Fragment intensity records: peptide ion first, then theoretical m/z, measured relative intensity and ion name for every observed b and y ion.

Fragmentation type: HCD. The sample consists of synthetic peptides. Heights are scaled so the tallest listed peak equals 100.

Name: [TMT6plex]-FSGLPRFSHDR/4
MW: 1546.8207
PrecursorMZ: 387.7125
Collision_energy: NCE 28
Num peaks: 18
175.119 26 y1
214.106 3 y3 2+
290.146 11 y2
305.491 10 y7 3+
377.239 13 b1
409.207 4 y6 2+
427.205 5 y3
444.269 5 b6 2+
457.733 100 y7 2+
464.271 18 b2
514.275 3 y8 2+
517.803 1 b7 2+
521.292 77 b3
542.786 8 y9 2+
561.319 5 b8 2+
586.302 5 y10 2+
634.376 3 b4
661.305 10 y5

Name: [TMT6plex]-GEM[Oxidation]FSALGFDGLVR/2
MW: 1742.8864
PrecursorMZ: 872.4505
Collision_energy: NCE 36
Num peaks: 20
175.119 29 y1
274.187 2 y2
287.192 7 b1
387.271 2 y3
416.234 19 b2
444.293 100 y4
559.320 4 y5
563.270 4 b3
706.388 2 y6
710.338 2 b4
763.410 8 y7
868.407 6 b6
876.494 5 y8
947.531 7 y9
981.491 3 b7
1034.563 6 y10
1038.513 3 b8
1181.631 6 y11
1300.608 3 b10
1357.630 2 b11

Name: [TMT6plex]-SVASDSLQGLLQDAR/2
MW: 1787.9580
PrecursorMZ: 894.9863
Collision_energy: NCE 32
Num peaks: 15
175.119 11 y1
246.156 100 y2
317.202 22 b1
416.271 22 b2
487.308 22 b3
689.367 56 b5
772.431 11 y7
889.483 11 b7
1017.541 22 b8
1074.563 11 b9
1100.606 56 y10
1187.647 22 b10
1302.665 11 y12
1373.702 22 y13
1543.817 33 b13

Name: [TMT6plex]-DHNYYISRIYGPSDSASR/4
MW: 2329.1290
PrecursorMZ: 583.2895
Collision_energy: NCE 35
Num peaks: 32
175.119 16 y1
241.632 25 b2 2+
262.151 4 y2
298.653 100 b3 2+
333.188 5 y3
345.197 28 b1
360.170 7 y7 2+
380.185 26 b4 2+
420.220 39 y4
426.886 2 b8 3+
461.716 4 b5 2+
482.256 48 b2
535.247 9 y5
596.299 21 b3
604.805 2 y11 2+
622.279 14 y6
639.825 5 b8 2+
648.321 28 y12 2+
696.367 6 b9 2+
704.863 50 y13 2+
719.332 5 y7
759.362 5 b4
776.353 9 y8
777.899 5 b10 2+
786.394 43 y14 2+
806.409 7 b11 2+
867.926 12 y15 2+
922.426 1 b5
924.947 2 y16 2+
939.417 6 y9
1052.501 3 y10
1278.643 2 b8

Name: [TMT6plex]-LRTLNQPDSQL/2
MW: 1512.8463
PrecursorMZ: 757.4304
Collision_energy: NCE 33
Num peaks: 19
260.160 4 y2
343.254 3 b1
347.193 3 y3
414.269 3 b5 2+
478.298 17 b6 2+
499.355 3 b2
526.824 6 b7 2+
559.272 19 y5
584.338 100 b8 2+
600.403 1 b3
627.854 21 b9 2+
687.331 1 y6
691.883 45 b10 2+
713.487 3 b4
827.530 7 b5
955.589 13 b6
1167.668 6 b8
1171.607 1 y10
1254.700 3 b9

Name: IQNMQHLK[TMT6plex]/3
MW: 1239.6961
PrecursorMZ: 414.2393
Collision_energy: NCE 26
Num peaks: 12
242.150 13 b2
313.713 23 y3 2+
356.193 9 b3
376.276 64 y1
377.742 11 y4 2+
443.263 17 y5 2+
489.360 62 y2
500.284 100 y6 2+
564.313 70 y7 2+
626.419 57 y3
752.351 6 b6
754.477 13 y4

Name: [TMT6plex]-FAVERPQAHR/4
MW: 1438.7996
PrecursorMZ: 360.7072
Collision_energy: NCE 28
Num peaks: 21
156.593 2 y2 2+
175.119 11 y1
192.111 1 y3 2+
298.495 1 y7 3+
304.667 3 y5 2+
312.178 7 y2
331.518 3 y8 3+
377.239 39 b1
382.717 14 y6 2+
383.215 11 y3
416.748 4 b5 2+
447.239 100 y7 2+
448.276 59 b2
465.274 1 b6 2+
496.773 31 y8 2+
511.274 1 y4
529.303 5 b7 2+
532.291 5 y9 2+
547.344 3 b3
564.822 1 b8 2+
608.326 6 y5

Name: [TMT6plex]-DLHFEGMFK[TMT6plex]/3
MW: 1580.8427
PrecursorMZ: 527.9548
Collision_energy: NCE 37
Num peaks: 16
298.174 86 b3 2+
345.197 47 b1
371.708 16 b4 2+
376.276 45 y1
436.229 22 b5 2+
458.281 100 b2
464.740 35 b6 2+
523.344 61 y2
562.792 3 y7 2+
595.340 79 b3
654.385 16 y3
711.406 60 y4
742.409 3 b4
840.449 28 y5
928.473 3 b6
987.517 8 y6

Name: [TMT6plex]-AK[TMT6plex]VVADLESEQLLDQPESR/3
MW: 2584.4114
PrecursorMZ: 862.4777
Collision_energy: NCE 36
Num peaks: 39
175.119 6 y1
262.151 15 y2
301.207 3 b1
329.736 5 b2 2+
379.270 13 b3 2+
391.194 2 y3
428.805 18 b4 2+
464.323 11 b5 2+
488.246 20 y4
521.837 100 b6 2+
578.379 21 b7 2+
616.305 53 y5
642.900 43 b8 2+
658.465 3 b2
686.416 19 b9 2+
731.332 18 y6
750.937 28 b10 2+
757.534 4 b3
814.967 38 b11 2+
844.416 23 y7
856.602 3 b4
871.509 11 b12 2+
927.639 3 b5
928.051 2 b13 2+
957.500 18 y8
985.564 10 b14 2+
1042.666 12 b6
1049.593 2 b15 2+
1085.559 11 y9
1155.750 4 b7
1206.157 3 b18 2+
1301.633 16 y11
1371.825 2 b9
1430.676 7 y12
1500.867 4 b10
1543.760 9 y13
1658.787 3 y14
1729.824 3 y15
1828.892 1 y16

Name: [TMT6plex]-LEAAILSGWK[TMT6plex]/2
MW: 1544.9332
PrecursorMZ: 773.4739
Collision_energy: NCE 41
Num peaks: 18
343.254 41 b1
376.276 51 y1
472.297 63 b2
543.334 62 b3
562.355 16 y2
614.371 100 b4
619.377 26 y3
706.409 38 y4
727.455 50 b5
819.493 29 y5
840.539 20 b6
927.571 8 b7
932.577 11 y6
984.593 5 b8
1003.614 7 y7
1074.651 7 y8
1170.672 1 b9
1203.693 6 y9

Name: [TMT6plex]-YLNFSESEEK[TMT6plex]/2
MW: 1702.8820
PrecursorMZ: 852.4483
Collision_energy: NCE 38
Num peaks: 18
376.276 50 y1
393.234 100 b1
505.318 34 y2
506.318 46 b2
620.361 51 b3
634.361 12 y3
721.393 29 y4
767.429 20 b4
850.436 12 y5
854.461 12 b5
937.468 28 y6
983.504 15 b6
1070.536 7 b7
1084.536 13 y7
1198.579 16 y8
1199.578 14 b8
1311.663 14 y9
1328.621 7 b9